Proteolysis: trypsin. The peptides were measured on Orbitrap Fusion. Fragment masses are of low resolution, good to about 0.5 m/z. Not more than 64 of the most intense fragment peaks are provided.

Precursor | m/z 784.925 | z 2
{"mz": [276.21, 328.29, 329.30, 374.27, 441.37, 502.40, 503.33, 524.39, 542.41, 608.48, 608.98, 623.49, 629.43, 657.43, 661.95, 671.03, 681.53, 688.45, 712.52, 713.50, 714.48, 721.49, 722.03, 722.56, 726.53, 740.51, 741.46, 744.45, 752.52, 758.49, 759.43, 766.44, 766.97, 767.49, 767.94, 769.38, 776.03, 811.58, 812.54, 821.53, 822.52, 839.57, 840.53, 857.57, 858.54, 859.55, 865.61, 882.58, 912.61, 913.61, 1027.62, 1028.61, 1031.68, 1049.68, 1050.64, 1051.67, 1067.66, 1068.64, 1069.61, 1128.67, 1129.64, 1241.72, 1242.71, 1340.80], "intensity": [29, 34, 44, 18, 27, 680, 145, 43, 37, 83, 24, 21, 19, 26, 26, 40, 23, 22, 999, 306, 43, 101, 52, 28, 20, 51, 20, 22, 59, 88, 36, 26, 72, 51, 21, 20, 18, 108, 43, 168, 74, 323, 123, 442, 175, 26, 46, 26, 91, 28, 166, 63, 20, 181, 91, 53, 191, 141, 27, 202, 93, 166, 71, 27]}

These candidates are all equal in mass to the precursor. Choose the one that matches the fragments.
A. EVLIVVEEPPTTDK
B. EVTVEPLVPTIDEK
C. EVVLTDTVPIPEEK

C, sequence EVVLTDTVPIPEEK.

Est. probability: 99%
Annotation:
- 276.21: y2
- 328.29: b3
- 441.37: b4
- 502.40: y4
- 503.33: y4 isotope
- 524.39: b5-H2O
- 542.41: b5
- 629.43: a6
- 657.43: b6
- 671.03: y12++
- 712.52: y6
- 713.50: y6 isotope
- 740.51: b7-H2O
- 758.49: b7
- 759.43: b7 isotope
- 811.58: y7
- 812.54: y7 isotope
- 839.57: b8-H2O
- 840.53: b8-H2O isotope
- 857.57: b8
- 858.54: b8 isotope
- 912.61: y8
- 913.61: y8 isotope
- 1027.62: y9
- 1028.61: y9 isotope
- 1049.68: b10-H2O
- 1050.64: b10-H2O isotope
- 1067.66: b10
- 1068.64: b10 isotope
- 1128.67: y10
- 1129.64: y10 isotope
- 1241.72: y11
- 1242.71: y11 isotope
- 1340.80: y12